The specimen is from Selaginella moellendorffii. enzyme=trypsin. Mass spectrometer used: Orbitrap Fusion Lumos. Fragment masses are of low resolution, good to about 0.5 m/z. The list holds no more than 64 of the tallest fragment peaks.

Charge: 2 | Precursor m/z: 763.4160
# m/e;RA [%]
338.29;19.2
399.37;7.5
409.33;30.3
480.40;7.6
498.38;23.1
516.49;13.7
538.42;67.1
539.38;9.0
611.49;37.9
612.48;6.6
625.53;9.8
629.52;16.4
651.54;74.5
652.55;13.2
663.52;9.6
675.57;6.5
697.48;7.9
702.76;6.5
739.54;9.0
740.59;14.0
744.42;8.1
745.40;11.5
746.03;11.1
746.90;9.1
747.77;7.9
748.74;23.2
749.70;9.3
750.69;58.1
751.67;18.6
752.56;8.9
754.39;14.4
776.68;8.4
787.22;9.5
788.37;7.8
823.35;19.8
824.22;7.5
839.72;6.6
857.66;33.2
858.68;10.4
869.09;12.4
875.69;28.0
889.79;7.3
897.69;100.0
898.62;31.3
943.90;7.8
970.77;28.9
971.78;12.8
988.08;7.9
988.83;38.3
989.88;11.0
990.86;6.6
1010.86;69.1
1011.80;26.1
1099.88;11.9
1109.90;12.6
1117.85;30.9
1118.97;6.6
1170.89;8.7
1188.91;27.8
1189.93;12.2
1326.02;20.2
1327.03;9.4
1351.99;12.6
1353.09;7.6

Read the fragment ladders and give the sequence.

The uncharged mass of the precursor at m/z 763.4160 (2+) is 1524.817 Da.

Start at 19.018 (water plus a proton) and follow the y series from the C-terminus:
y2 338.29: +319.27 = tentatively R + Y, order unknown
y3 409.33: +71.04 = A
y4 538.42: +129.09 = E
y5 651.54: +113.12 = L/I
y6 750.69: +99.15 = V
y7 897.69: +147.00 = F
y8 1010.86: +113.17 = L/I
y9 1109.90: +99.04 = V
y11 1326.02: +216.12 = tentatively C + L/I, or D + T, or E + S, order unknown
Going from the last y ion to the whole peptide (MH+): 199.80 = tentatively A + E, or C + P, or L/I + S, or T + V, order unknown

b series, N-terminal end first, starting from the mass of a proton (1.007):
b? 516.49: +515.48 = a gap, not read here
b? 629.52: +113.03 = L/I
b? 776.68: +147.16 = F
b? 875.69: +99.01 = V
b? 988.83: +113.14 = L/I
b? 1117.85: +129.02 = E
b? 1188.91: +71.06 = A
b? 1351.99: +163.08 = Y
Remaining mass between the last b ion and MH+ - H2O: 155.82 = R

Result: <199.80><216.12>VLFVLEAYR, incomplete where a mass is shown. Leu and Ile weigh the same, so both are written L.

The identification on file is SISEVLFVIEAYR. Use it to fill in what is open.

Gap 199.80 -> SI (200.116)
Gap 216.12 -> SE (216.075)
Calculated mass 1524.819 Da; observed 1524.817 Da.

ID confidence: 99%
Fragment matches: 338.29 (y2) | 399.37 (b4-H2O) | 409.33 (y3) | 498.38 (b5-H2O) | 516.49 (b5) | 538.42 (y4) | 539.38 (y4 iso1) | 629.52 (b6) | 651.54 (y5) | 652.55 (y5 iso1) | 663.52 (y11++) | 750.69 (y6) | 751.67 (y6 iso1) | 776.68 (b7) | 857.66 (b8-H2O) | 858.68 (b8-H2O iso1) | 875.69 (b8) | 897.69 (y7) | 898.62 (y7 iso1) | 970.77 (b9-H2O) | 971.78 (b9-H2O iso1) | 988.83 (b9) | 989.88 (b9 iso1) | 1010.86 (y8) | 1011.80 (y8 iso1) | 1099.88 (b10-H2O) | 1109.90 (y9) | 1117.85 (b10) | 1118.97 (b10 iso1) | 1170.89 (b11-H2O) | 1188.91 (b11) | 1189.93 (b11 iso1) | 1326.02 (y11) | 1327.03 (y11 iso1) | 1351.99 (b12) | 1353.09 (b12 iso1)